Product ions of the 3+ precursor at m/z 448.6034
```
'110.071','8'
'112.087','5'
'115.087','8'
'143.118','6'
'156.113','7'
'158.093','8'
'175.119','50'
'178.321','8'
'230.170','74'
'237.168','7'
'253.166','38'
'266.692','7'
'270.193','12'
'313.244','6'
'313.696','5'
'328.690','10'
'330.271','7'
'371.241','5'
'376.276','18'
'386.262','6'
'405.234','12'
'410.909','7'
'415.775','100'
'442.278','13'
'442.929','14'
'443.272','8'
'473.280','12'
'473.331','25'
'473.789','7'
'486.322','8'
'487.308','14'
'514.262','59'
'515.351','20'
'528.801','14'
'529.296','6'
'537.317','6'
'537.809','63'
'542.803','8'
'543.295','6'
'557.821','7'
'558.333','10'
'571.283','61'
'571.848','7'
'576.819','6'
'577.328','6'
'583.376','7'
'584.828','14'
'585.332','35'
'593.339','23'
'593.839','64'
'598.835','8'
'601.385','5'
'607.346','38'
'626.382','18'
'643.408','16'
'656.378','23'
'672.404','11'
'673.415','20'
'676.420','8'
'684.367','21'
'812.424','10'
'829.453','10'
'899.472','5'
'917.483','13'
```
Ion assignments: 175.119 is y1; 266.692 is y2^2+; 415.775 is y5^2+; 537.809 is y7^2+; 410.909 is y8^3+; 270.193 is b2; 514.262 is b4; 571.283 is b5; 684.367 is b6; 812.424 is b7; 158.093 is y1-17; 515.351 is y2-17; 643.408 is y3-17; 528.801 is y7-18^2+; 529.296 is y7-17^2+; 607.346 is y8-17^2+; 253.166 is b2-17; 371.241 is a3; 656.378 is a6; 442.929 is parent-17^3+; 672.404 is parent^2+; 486.322 is internal QK(tmt); 112.087 is Imm-R-17; 230.170 is whole tag
Proposed sequence: LREDGIQK(tmt)R
Match probability: 99%
Modified residues: a TMT 6/10/11-plex tag on K8 | Elemental formula: C54[13C]4H103N18[15N]O17 | Calculated monoisotopic mass: 1342.7884 Da | Precursor mass error: -0.0 ppm | Backbone bonds with an ion: 7 of 8 | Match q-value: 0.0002 | Source protein: AH receptor-interacting protein (AIP, O00170) | Organism: Homo sapiens | Order not shown by the fragments: E3-D4

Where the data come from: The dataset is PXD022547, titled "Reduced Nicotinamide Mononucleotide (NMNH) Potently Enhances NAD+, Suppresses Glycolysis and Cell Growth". Sample origin: Homo sapiens. Recorded for this sample: material: cultured cells. Digestion of the proteins employed trypsin. The mass spectrometer used was Orbitrap Fusion Lumos, with HCD as the fragmentation method.